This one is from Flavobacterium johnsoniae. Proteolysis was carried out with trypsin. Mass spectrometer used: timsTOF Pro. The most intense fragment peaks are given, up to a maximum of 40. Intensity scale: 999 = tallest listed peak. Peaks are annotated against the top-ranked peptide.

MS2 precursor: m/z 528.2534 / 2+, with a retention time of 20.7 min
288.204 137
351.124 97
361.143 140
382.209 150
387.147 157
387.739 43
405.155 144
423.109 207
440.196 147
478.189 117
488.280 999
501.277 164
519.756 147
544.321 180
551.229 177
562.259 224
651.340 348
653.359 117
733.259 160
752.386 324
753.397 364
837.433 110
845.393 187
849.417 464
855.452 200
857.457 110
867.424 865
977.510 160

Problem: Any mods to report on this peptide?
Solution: No reportable modification.

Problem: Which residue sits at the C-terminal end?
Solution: Arginine, R.

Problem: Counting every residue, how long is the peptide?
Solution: It contains 9 residues.

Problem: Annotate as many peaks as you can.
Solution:
288.204	y2
488.280	y4
651.340	y5
752.386	y6
867.424	y7
405.155	b4
849.417	y7-H2O
387.147	b4-H2O

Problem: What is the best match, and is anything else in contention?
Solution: STDTYAEIR
Confidence in the match: very high, 99%

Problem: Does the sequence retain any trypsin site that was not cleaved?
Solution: No, none.

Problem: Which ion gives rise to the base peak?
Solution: Peak m/z 488.280 -> y4: the last 4 residues (AEIR), charge 1+.

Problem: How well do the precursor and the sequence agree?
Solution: Taking 528.2538 as the calculated m/z, the error equals -0.8 ppm.